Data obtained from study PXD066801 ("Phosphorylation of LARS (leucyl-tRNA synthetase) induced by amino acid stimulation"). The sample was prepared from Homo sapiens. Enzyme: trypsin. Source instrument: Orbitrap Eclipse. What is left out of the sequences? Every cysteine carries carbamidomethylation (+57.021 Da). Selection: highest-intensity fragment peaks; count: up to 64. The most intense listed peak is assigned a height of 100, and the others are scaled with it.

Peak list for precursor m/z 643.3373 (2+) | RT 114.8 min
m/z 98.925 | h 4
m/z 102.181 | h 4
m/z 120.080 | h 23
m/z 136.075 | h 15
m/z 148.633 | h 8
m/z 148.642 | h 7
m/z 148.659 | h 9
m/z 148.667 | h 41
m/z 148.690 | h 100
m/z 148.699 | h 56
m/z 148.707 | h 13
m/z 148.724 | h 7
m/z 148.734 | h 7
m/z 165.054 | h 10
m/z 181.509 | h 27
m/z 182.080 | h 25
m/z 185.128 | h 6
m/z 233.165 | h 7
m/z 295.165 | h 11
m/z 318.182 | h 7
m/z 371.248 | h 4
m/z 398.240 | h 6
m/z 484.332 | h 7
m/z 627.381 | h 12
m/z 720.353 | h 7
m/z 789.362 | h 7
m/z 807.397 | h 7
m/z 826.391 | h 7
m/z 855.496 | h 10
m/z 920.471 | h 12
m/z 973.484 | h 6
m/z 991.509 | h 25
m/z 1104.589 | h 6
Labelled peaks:
182.080 y1 +Y
295.165 y2 +L
720.353 b6
807.397 b7 +S
920.471 b8 +I
991.509 b9 +A
1104.589 b10 +L
973.484 b9-H2O
120.080 Imm-F
136.075 Imm-Y
Candidate sequences:
#1 SKDELFSIALY - very high
Modifications: none
Precursor mass error: -0.1 ppm
Explained intensity: 27%
Protein match: Nuclear pore complex protein Nup155 (NUP155, O75694)
Species: Homo sapiens
Peptide ends: one end was not made by the enzyme
Order not shown by the fragments: S1-F6